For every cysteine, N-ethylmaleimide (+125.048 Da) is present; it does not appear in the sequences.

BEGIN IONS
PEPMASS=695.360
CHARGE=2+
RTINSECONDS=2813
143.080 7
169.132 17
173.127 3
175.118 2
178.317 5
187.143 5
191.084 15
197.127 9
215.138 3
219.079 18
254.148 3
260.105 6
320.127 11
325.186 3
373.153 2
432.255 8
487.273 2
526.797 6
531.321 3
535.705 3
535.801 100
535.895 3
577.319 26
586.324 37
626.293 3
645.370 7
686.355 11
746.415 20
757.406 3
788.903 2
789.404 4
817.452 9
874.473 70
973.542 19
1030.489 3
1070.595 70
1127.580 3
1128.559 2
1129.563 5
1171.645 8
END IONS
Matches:
1. SMTPVGATNVGSIR	99%
Mods: none
Chemical formula: C57H100N18O20S
Theoretical neutral mass: 1388.7082 Da
Bonds covered: 10 of 13
Cleavage: one end was not made by the enzyme
Interpreted peaks: [(175.118, "y(1)"), (432.255, "y(4)"), (531.321, "y(5)"), (645.370, "y(6)"), (746.415, "y(7)"), (817.452, "y(8)"), (874.473, "y(9)"), (973.542, "y(10)"), (487.273, "y(10)++"), (1070.595, "y(11)"), (535.801, "y(11)++"), (1171.645, "y(12)"), (586.324, "y(12)++"), (219.079, "b(2)"), (320.127, "b(3)"), (526.797, "y(11)-H2O++"), (577.319, "y(12)-H2O++"), (626.293, "b(7)-H2O"), (191.084, "a(2)"), (686.355, "prec-H2O++"), (169.132, "int(PV-CO)"), (197.127, "int(PV)"), (254.148, "int(PVG)"), (325.186, "int(PVGA)")]

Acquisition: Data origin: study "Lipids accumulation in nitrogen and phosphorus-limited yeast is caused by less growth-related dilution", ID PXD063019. The study's record names Yarrowia lipolytica and Rhodotorula toruloides. Sample details: strain: IFO0880; material: cells; method: label-free data-dependent acquisition, Orbitrap Fusion Lumos. Protein digestion was performed with trypsin. Fragmentation type: HCD.